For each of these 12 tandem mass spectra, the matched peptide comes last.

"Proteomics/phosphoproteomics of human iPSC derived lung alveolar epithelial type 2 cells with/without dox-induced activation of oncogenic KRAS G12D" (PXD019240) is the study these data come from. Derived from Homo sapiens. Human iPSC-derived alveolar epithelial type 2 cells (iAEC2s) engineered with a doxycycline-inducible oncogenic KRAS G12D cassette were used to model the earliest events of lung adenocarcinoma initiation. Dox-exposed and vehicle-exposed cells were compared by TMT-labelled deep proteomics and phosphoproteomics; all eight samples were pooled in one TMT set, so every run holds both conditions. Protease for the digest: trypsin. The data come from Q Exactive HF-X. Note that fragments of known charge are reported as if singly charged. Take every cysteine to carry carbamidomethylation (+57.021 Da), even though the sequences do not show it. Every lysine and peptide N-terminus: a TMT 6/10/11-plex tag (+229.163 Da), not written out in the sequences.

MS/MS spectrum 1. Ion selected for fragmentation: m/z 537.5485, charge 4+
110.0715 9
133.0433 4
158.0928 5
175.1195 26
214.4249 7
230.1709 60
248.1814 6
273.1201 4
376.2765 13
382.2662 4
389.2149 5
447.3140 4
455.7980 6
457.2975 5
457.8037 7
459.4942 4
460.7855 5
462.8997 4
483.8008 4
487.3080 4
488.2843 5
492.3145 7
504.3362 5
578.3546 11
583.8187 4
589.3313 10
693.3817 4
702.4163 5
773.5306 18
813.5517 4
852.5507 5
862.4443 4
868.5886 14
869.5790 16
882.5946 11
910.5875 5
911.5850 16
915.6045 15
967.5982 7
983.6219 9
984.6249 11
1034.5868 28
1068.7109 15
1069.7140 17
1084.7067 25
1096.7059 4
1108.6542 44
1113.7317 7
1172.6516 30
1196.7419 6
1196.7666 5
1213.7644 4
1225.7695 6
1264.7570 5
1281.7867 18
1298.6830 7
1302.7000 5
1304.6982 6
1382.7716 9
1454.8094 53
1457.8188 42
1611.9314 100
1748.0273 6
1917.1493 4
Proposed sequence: SVKHM[+15.9949]DLCLTVVDR
Confidence in the match: almost certain
Mods: oxidation on M5 | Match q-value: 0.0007
Annotation:
- immonium H, 110.0715
- immonium C(cam), 133.0433
- y1-17, 158.0928
- y1, 175.1195
- tag ion, 230.1709
- y2-17, 273.1201
- y3, 389.2149
- b4(2+), 455.7980
- y4, 488.2843
- y5, 589.3313
- y6, 702.4163
- b3, 773.5306
- y7, 862.4443
- a4, 882.5946
- b4, 910.5875
- b6-64, 1108.6542
- b6, 1172.6516

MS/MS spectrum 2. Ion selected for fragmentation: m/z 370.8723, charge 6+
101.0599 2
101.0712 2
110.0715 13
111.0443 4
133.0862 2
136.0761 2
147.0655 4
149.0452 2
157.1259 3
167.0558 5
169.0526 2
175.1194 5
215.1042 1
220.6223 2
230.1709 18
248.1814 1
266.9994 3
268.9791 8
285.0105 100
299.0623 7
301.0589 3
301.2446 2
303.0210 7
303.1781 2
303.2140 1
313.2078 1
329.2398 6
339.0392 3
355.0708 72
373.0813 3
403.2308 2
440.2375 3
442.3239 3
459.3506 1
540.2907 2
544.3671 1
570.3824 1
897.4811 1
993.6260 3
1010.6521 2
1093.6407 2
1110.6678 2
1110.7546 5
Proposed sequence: QQQYKHQMLHHQR
Confidence in the match: highly likely
Mods: only the fixed ones | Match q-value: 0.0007
Annotation:
- immonium Q, 101.0712
- immonium H, 110.0715
- immonium Y, 136.0761
- y1, 175.1194
- y3(2+), 220.6223
- tag ion, 230.1709
- y2, 303.1781
- y3, 440.2375

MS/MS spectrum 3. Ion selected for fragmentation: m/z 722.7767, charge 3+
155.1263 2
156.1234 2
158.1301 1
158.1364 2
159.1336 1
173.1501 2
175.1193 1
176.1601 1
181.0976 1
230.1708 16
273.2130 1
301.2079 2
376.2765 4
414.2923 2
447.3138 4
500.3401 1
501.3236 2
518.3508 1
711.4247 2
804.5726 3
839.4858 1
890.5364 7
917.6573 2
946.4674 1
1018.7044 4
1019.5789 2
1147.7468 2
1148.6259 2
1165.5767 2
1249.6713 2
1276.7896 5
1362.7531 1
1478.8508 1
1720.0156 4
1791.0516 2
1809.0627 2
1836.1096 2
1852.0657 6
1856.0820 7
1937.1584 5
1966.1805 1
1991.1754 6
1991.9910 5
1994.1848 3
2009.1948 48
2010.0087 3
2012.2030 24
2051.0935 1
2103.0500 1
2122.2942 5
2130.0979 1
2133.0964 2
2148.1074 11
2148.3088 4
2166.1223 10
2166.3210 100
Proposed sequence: TKSDEETLKAK
Confidence in the match: highly likely
Mods: only the fixed ones | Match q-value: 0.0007
Annotation:
- tag ion, 230.1708
- y1, 376.2765
- y2, 447.3138
- y3, 804.5726
- b4, 890.5364
- y4, 917.6573
- y5, 1018.7044
- b5, 1019.5789
- y6, 1147.7468
- b6, 1148.6259
- b7, 1249.6713
- y7, 1276.7896
- b8, 1362.7531
- y9, 1478.8508
- b9, 1720.0156
- b10, 1791.0516
- y10, 1836.1096
- precursor, 2166.3210

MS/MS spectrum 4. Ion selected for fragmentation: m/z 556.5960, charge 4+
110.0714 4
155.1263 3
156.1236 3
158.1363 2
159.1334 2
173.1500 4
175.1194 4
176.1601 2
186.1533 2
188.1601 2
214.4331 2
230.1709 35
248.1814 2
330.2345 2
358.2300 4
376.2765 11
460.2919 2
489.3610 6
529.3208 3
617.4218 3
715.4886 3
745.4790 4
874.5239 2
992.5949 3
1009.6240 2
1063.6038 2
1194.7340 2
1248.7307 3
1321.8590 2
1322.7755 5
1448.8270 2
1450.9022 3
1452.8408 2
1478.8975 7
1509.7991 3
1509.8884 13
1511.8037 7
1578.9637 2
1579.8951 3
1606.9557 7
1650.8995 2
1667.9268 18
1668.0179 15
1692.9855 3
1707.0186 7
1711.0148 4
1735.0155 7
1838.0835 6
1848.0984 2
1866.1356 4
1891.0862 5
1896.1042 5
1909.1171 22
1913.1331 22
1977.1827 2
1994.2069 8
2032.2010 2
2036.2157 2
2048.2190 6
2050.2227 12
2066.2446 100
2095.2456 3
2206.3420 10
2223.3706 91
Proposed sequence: QKYNKEQQLK
Confidence in the match: highly likely
Mods: only the fixed ones | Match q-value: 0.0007
Annotation:
- tag ion, 230.1709
- a1, 330.2345
- b1, 358.2300
- y1, 376.2765
- y2, 489.3610
- y3, 617.4218
- b2, 715.4886
- y4, 745.4790
- y5, 874.5239
- b4, 992.5949
- a6, 1450.9022
- b6, 1478.8975
- a7, 1578.9637
- b7, 1606.9557
- a8, 1707.0186
- b8, 1735.0155
- b9, 1848.0984
- y9, 1866.1356
- precursor, 2223.3706

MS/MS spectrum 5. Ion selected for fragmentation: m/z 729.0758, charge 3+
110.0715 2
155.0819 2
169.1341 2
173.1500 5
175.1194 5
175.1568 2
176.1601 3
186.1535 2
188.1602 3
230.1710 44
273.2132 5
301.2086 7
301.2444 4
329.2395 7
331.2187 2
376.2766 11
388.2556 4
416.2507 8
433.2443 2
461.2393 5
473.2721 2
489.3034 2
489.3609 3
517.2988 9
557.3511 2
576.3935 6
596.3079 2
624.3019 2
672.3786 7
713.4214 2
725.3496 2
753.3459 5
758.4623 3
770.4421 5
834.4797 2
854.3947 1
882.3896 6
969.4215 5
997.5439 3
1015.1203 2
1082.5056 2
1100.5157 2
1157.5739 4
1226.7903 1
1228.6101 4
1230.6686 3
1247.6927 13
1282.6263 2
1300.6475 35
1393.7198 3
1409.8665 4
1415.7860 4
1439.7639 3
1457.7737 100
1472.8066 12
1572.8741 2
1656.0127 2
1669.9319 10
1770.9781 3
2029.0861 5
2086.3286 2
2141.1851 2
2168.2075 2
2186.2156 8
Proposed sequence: WTPVGPAPSTSQSQKR
Confidence in the match: highly likely
Mods: only the fixed ones | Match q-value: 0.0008
Annotation:
- y1, 175.1194
- tag ion, 230.1710
- a1, 388.2556
- b1, 416.2507
- y6-17(2+), 473.2721
- a2, 489.3034
- b2, 517.2988
- b4, 713.4214
- b5, 770.4421
- b15-17(2+), 997.5439
- y9-17, 1230.6686
- y9, 1247.6927
- y11, 1415.7860
- y12, 1472.8066

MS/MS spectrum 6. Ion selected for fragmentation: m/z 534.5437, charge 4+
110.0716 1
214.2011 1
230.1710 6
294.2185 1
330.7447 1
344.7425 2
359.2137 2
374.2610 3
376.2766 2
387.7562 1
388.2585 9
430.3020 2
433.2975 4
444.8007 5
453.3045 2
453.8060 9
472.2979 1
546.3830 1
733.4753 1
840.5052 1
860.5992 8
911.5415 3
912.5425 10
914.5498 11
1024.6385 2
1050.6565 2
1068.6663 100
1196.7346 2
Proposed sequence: EISNSDGTRPVGM[+15.9949]LGK
Confidence in the match: highly likely
Mods: oxidation on M13 | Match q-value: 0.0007
Annotation:
- tag ion, 230.1710
- b1, 359.2137
- y1, 376.2766
- y2, 433.2975
- b2, 472.2979
- y3, 546.3830
- y10-64, 1196.7346

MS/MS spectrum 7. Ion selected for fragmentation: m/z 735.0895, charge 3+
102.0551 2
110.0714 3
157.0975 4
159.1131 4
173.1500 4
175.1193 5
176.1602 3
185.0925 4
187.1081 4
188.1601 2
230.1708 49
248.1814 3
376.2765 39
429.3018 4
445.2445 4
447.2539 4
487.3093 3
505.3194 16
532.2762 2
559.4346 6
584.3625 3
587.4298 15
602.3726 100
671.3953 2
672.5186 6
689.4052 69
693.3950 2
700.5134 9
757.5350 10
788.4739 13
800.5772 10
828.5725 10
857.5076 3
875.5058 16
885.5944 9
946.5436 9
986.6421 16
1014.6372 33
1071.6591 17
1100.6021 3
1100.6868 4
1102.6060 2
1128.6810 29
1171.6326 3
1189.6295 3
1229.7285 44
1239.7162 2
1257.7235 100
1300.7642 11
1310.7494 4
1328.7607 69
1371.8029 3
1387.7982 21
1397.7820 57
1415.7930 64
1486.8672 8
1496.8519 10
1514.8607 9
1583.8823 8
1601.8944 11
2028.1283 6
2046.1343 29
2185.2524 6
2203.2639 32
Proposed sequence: KLGAGEGGEASVSPEK
Confidence in the match: almost certain
Mods: only the fixed ones | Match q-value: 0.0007
Annotation:
- immonium E, 102.0551
- SP-28 internal, 157.0975
- SV-28 internal, 159.1131
- SP internal, 185.0925
- SV internal, 187.1081
- tag ion, 230.1708
- y1, 376.2765
- y2-18, 487.3093
- y2, 505.3194
- a1, 559.4346
- y3-18, 584.3625
- b1, 587.4298
- y3, 602.3726
- y4-18, 671.3953
- a2, 672.5186
- y4, 689.4052
- b2, 700.5134
- b3, 757.5350
- y5, 788.4739
- a4, 800.5772
- b4, 828.5725
- y6, 875.5058
- b5, 885.5944
- y7, 946.5436
- a6, 986.6421
- b6, 1014.6372
- b7, 1071.6591
- a8, 1100.6868
- b8, 1128.6810
- y10, 1189.6295
- a9, 1229.7285
- b9-18, 1239.7162
- b9, 1257.7235
- a10, 1300.7642
- b10-18, 1310.7494
- b10, 1328.7607
- a11, 1387.7982
- b11-18, 1397.7820
- b11, 1415.7930
- a12, 1486.8672
- b12-18, 1496.8519
- b12, 1514.8607
- b13-18, 1583.8823
- b13, 1601.8944
- precursor, 2203.2639

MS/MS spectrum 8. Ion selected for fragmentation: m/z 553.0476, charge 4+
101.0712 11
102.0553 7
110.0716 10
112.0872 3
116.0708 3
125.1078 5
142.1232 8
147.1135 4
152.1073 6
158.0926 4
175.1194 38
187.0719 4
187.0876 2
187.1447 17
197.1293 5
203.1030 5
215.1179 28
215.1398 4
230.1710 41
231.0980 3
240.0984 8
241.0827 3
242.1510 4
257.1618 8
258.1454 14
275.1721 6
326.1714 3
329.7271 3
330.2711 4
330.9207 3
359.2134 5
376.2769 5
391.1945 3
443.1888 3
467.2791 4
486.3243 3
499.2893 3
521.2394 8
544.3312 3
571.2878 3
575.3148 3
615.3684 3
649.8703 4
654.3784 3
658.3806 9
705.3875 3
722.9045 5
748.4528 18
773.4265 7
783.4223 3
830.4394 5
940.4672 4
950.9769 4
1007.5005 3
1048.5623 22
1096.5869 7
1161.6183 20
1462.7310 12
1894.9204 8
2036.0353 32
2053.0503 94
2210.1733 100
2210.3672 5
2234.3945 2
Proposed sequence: EESKNDNADKTDR
Confidence in the match: highly likely
Mods: only the fixed ones | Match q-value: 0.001
Annotation:
- immonium E, 102.0553
- immonium R-17, 112.0872
- y1-17, 158.0926
- y1, 175.1194
- tag ion, 230.1710
- b1, 359.2134
- y3, 391.1945
- y4, 748.4528
- y7, 1048.5623
- b6, 1161.6183

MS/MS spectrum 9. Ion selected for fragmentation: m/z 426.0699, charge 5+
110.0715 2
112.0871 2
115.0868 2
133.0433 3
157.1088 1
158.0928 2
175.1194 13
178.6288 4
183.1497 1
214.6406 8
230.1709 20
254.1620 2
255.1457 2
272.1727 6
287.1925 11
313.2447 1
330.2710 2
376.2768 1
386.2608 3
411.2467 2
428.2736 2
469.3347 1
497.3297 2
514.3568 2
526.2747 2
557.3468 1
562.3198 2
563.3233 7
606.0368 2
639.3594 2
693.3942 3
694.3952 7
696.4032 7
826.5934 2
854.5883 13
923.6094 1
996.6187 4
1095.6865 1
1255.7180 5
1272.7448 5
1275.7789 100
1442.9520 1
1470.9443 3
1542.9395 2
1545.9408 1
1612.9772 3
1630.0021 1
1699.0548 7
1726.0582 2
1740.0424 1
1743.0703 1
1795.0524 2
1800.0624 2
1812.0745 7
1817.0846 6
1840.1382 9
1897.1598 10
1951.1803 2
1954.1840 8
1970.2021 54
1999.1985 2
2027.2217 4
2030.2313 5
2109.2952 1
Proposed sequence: GPLKCVKLDRPR
Confidence in the match: almost certain
Mods: only the fixed ones | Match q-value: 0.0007
Annotation:
- immonium R-17, 112.0871
- immonium C(cam), 133.0433
- y1-18, 157.1088
- y1-17, 158.0928
- y1, 175.1194
- y3(2+), 214.6406
- tag ion, 230.1709
- y2-18, 254.1620
- y2-17, 255.1457
- y2, 272.1727
- b1, 287.1925
- y3-17, 411.2467
- y3, 428.2736
- a3, 469.3347
- b3, 497.3297
- y4-17, 526.2747
- b6(2+), 557.3468
- y5-17, 639.3594
- a4, 826.5934
- b4, 854.5883
- b6-18, 1095.6865
- y8-17, 1255.7180
- y8, 1272.7448
- a7, 1442.9520
- b7, 1470.9443
- y9-17, 1612.9772
- y9, 1630.0021
- b9, 1699.0548
- y10-17, 1726.0582
- y11, 1840.1382

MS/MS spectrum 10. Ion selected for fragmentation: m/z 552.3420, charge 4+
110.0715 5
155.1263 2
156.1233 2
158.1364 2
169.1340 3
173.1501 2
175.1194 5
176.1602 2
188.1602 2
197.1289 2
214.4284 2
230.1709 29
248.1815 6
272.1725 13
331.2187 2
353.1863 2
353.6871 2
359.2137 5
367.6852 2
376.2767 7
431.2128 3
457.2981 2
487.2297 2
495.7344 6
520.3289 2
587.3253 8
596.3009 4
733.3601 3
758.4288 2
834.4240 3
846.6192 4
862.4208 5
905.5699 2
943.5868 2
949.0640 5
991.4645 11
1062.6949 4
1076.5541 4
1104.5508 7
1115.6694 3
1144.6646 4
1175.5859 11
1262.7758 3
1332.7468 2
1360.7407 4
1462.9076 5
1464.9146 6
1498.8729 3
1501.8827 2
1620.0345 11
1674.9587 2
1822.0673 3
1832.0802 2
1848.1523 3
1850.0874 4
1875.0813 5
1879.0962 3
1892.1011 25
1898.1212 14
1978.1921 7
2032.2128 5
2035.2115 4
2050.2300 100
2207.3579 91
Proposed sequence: ELDKAESEIKK
Confidence in the match: highly likely
Mods: only the fixed ones | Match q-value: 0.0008
Annotation:
- tag ion, 230.1709
- a1, 331.2187
- b1, 359.2137
- y1, 376.2767
- b3, 587.3253
- y3, 846.6192
- y5, 1062.6949
- b6, 1144.6646
- y7, 1262.7758
- a8, 1332.7468
- b8, 1360.7407
- y8, 1620.0345
- y10, 1848.1523

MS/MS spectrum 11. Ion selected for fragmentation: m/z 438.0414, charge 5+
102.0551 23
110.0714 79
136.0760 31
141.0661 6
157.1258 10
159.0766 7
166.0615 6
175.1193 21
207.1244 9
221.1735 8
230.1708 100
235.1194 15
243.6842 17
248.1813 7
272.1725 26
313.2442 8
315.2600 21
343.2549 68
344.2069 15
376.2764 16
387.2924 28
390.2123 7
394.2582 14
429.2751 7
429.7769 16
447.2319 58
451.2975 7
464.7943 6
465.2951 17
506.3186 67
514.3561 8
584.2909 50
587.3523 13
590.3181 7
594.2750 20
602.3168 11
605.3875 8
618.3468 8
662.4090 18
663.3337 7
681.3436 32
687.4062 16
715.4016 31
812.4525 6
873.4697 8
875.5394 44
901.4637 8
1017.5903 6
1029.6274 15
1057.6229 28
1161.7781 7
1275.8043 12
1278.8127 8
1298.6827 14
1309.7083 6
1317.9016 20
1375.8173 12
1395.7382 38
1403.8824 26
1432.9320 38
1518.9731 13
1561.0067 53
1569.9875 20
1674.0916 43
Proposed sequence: LYVGEPHRGPGLPHGGTGR
Confidence in the match: almost certain
Mods: only the fixed ones | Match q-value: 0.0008
Annotation:
- immonium E, 102.0551
- immonium H, 110.0714
- immonium Y, 136.0760
- y1, 175.1193
- tag ion, 230.1708
- a1, 315.2600
- b1, 343.2549
- y4, 390.2123
- y5, 447.2319
- b2, 506.3186
- y6, 584.2909
- PHRGPG internal, 602.3168
- b3, 605.3875
- b4, 662.4090
- y7-18, 663.3337
- y7, 681.3436
- y13, 1298.6827
- y14, 1395.7382

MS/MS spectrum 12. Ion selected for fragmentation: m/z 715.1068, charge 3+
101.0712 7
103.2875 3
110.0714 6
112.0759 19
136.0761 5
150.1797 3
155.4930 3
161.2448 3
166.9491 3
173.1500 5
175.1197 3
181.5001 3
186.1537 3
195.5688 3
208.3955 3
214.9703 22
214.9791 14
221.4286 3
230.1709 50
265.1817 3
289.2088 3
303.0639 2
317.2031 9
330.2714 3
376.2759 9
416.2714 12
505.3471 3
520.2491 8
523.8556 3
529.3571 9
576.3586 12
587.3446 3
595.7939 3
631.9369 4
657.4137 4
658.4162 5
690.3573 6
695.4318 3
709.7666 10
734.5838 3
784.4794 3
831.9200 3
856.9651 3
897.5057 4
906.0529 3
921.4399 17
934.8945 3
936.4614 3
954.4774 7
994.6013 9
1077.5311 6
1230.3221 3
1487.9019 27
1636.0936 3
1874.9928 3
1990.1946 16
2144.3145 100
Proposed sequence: SVLQPSQQKLAEK
Confidence in the match: highly likely
Mods: only the fixed ones | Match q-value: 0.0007
Annotation:
- immonium Q, 101.0712
- tag ion, 230.1709
- a1, 289.2088
- b1, 317.2031
- y1, 376.2759
- b2, 416.2714
- y5(2+), 523.8556
- b3, 529.3571
- y3, 576.3586
- b4, 657.4137
- y8(2+), 695.4318
- b10(2+), 784.4794